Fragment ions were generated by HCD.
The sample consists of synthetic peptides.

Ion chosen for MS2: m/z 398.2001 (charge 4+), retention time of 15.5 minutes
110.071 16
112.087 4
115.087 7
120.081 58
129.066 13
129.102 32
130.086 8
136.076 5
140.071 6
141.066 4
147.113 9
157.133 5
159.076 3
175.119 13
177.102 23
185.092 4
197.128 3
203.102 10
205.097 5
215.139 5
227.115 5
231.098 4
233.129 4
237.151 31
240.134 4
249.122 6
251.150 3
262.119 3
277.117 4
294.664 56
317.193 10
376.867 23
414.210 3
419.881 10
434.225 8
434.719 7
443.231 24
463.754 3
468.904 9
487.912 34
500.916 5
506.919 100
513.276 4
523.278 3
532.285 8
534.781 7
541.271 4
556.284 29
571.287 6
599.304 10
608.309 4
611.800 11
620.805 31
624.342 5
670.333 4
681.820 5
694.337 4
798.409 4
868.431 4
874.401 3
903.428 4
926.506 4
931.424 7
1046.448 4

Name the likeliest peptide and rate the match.
1. AGGFESRPAEDRAAR [confident, 99%]

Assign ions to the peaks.
175.12: y1
317.19: y3
237.15: y4^2+
294.66: y5^2+
443.23: y8^2+
376.87: y10^3+
419.88: y11^3+
468.90: y12^3+
487.91: y13^3+
506.92: y14^3+
129.07: b2
868.43: y8-17
434.23: y8-18^2+
434.72: y8-17^2+
556.28: y10-17^2+
620.81: y11-17^2+
694.34: y12-17^2+
177.10: int(GF-28)
205.10: int(GF)
249.12: int(FE-28)
262.12: int(GGF)
277.12: int(FE)
414.21: int(DRAA)
112.09: immonium R-17
120.08: immonium F

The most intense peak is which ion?
m/z 506.919 is y14^3+: the last 14 residues (GGFESRPAEDRAAR), charge 3+.

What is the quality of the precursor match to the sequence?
+0.4 ppm, based on a calculated m/z of 398.1999.